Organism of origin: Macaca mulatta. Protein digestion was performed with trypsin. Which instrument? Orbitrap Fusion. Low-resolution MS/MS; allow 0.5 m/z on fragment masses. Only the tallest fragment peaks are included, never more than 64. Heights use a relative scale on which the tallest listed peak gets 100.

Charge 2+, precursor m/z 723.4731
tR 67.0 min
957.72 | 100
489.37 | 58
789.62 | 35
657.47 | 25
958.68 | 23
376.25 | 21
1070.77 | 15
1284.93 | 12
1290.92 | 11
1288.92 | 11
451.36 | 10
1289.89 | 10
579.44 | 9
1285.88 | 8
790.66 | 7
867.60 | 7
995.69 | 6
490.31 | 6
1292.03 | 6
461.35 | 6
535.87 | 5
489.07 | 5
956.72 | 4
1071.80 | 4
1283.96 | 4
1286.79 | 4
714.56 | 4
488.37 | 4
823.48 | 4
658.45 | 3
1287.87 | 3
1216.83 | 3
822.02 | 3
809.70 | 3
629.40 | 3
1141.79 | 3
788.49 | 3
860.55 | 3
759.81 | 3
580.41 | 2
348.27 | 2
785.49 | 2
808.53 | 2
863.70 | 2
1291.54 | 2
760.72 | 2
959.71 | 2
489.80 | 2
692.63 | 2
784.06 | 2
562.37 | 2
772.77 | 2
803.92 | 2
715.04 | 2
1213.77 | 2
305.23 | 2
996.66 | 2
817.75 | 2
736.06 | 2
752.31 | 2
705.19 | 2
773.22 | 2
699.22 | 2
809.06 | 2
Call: [+304.2071]-ALPAPIQK[+304.2071] (0.99)
Error: +3.7 ppm
Intensity explained: 70%
Order not fixed by the main ion series: P5-I6
Fragment annotation: 957.72 is y(6), 489.37 is b(2), 789.62 is y(4), 657.47 is b(4), 958.68 is y(6) isotope, 376.25 is b(1), 1070.77 is y(7), 451.36 is y(1), 579.44 is y(2), 790.66 is y(4) isotope, 867.60 is b(6), 995.69 is b(7), 461.35 is a(2), 535.87 is y(7)^2+, 1071.80 is y(7) isotope, 714.56 is prec-H2O^2+, 658.45 is b(4) isotope, 629.40 is a(4), 860.55 is y(5), 580.41 is y(2) isotope, 348.27 is a(1), 996.66 is b(7) isotope